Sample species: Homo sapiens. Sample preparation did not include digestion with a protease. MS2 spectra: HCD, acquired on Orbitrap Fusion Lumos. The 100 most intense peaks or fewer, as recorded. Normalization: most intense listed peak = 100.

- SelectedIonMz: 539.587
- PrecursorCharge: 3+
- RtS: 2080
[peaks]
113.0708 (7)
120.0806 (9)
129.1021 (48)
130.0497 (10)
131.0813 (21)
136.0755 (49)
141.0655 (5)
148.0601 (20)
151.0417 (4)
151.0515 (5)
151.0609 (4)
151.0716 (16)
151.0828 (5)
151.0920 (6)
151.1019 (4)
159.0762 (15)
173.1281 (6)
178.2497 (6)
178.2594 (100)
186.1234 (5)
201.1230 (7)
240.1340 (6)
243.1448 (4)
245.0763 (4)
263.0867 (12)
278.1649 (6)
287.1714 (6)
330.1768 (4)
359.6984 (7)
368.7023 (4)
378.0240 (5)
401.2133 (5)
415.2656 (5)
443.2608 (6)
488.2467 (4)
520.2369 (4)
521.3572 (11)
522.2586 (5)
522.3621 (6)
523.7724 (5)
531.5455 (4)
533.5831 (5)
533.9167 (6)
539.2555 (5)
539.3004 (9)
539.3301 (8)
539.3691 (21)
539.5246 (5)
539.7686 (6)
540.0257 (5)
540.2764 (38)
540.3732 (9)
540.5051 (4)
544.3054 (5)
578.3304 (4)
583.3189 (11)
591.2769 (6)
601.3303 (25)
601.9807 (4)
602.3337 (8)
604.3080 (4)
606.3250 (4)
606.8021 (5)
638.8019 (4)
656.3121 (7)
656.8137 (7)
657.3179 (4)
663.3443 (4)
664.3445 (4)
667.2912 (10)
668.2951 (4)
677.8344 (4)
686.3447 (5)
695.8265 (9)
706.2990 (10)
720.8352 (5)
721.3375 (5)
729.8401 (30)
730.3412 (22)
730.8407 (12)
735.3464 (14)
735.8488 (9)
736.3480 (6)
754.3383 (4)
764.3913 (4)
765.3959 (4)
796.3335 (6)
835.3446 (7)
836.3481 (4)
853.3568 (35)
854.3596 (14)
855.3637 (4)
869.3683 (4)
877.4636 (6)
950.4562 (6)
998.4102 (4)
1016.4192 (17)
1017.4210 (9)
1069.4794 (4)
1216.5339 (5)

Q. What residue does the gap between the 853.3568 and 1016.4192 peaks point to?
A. Gap of 163.0624 observed, consistent with residue mass 163.0633 for tyrosine (Y).

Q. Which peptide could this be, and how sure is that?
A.
  GTGGKSIYGEKFEDE - very strong, 99%

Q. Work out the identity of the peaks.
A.
m/z 136.0755: imm. Y
m/z 853.3568: y_7
m/z 729.8401: y_13(2+)
m/z 601.3303: b_7
m/z 730.3412: y_13(2+) isotope
m/z 131.0813: a_2
m/z 148.0601: y_1
m/z 1016.4192: y_8
m/z 159.0762: b_2
m/z 735.3464: b_14(2+)
m/z 854.3596: y_7 isotope
m/z 263.0867: y_2
m/z 730.8407: y_13(2+) 2nd isotope
m/z 583.3189: b_7-18
m/z 130.0497: y_1-18
m/z 667.2912: y_5
m/z 1017.4210: y_8 isotope
m/z 735.8488: b_14(2+) isotope
m/z 120.0806: imm. F
m/z 602.3337: b_7 isotope
m/z 835.3446: y_7-18
m/z 201.1230: internal-SI
m/z 736.3480: b_14(2+) 2nd isotope
m/z 796.3335: y_6
m/z 533.9167: p-18(3+) isotope
m/z 950.4562: b_10
m/z 173.1281: internal-SI-28
m/z 141.0655: b_2-18
m/z 721.3375: y_13-18(2+) isotope
m/z 186.1234: internal-GK
m/z 1216.5339: y_10
m/z 533.5831: p-18(3+)
m/z 401.2133: b_5
m/z 720.8352: y_13-18(2+)
m/z 245.0763: y_2-18
m/z 243.1448: internal-GGK
m/z 764.3913: b_8
m/z 855.3637: y_7 2nd isotope
m/z 836.3481: y_7-18 isotope
m/z 998.4102: y_8-18
m/z 668.2951: y_5 isotope
m/z 330.1768: internal-GGKS
m/z 488.2467: b_6
m/z 677.8344: b_13(2+)
m/z 520.2369: internal-KFED
m/z 765.3959: b_8 isotope
m/z 604.3080: b_12-18(2+)

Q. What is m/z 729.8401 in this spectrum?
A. m/z 729.8401 is y_13(2+): the last 13 residues (GGKSIYGEKFEDE), charge 2+.

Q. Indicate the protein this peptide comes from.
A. Peptidyl-prolyl cis-trans isomerase A (PPIA, P62937), residues 72 to 86.

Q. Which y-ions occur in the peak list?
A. y1, y2, y5, y6, y7, y8, y10 and y13.

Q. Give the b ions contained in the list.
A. b2, b5, b6, b7, b8, b10, b13 and b14.